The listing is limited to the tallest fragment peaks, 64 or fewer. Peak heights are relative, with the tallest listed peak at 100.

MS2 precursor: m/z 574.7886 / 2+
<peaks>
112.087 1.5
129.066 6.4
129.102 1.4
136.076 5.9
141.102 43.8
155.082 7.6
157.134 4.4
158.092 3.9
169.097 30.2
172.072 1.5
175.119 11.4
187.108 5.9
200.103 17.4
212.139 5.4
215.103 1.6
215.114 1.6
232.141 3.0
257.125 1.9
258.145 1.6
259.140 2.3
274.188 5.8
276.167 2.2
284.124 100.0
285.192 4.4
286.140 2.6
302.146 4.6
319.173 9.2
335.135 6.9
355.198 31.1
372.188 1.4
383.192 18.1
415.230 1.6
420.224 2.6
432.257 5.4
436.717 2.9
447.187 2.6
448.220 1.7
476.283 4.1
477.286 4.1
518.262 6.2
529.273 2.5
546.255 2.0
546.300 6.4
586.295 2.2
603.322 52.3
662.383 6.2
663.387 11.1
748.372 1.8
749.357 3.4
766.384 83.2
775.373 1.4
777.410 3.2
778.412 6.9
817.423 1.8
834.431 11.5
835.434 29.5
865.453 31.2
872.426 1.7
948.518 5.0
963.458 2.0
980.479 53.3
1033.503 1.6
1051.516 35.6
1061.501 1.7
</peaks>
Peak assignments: 175.119 = y1, 232.141 = y2, 319.173 = y3, 432.257 = y4, 546.300 = y5, 603.322 = y6, 766.384 = y7, 865.453 = y8, 980.479 = y9, 1051.516 = y10, 169.097 = b2, 284.124 = b3, 383.192 = b4, 546.255 = b5, 158.092 = y1-NH3, 215.114 = y2-NH3, 302.146 = y3-NH3, 415.230 = y4-NH3, 529.273 = y5-NH3, 586.295 = y6-NH3, 748.372 = y7-H2O, 749.357 = y7-NH3, 963.458 = y9-NH3, 1033.503 = y10-H2O, 141.102 = a2, 355.198 = a4, 518.262 = a5, 172.072 = internal GN, 187.108 = internal DV-CO, 215.103 = internal DV, 258.145 = internal ISG, 286.140 = internal ADV, 335.135 = internal YGN, 372.188 = internal GNIS, 448.220 = internal YGNI, 112.087 = R-NH3 immonium, 136.076 = Y immonium
Plausible peptides:
1) PADVYGNISGR, 99%
Mods: none
Chemical formula: C49H77N15O17
Calculated monoisotopic mass: 1147.5622 Da
Mass error: +0.4 ppm
Share of listed intensity explained: 79%
Specificity: one end was not made by the enzyme
Order taken from the database: none

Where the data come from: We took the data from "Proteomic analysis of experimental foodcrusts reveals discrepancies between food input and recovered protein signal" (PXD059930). Foodcrust extracted in 6 M GuHCl, reduced/alkylated (TCEP/CAA), SP3 bead clean-up, trypsin digestion, C18 ZipTip desalting; nanoLC C18 on Orbitrap Fusion, positive mode DDA top12, HCD. Proteolytic enzyme: trypsin. Acquisition: HCD on Orbitrap Fusion.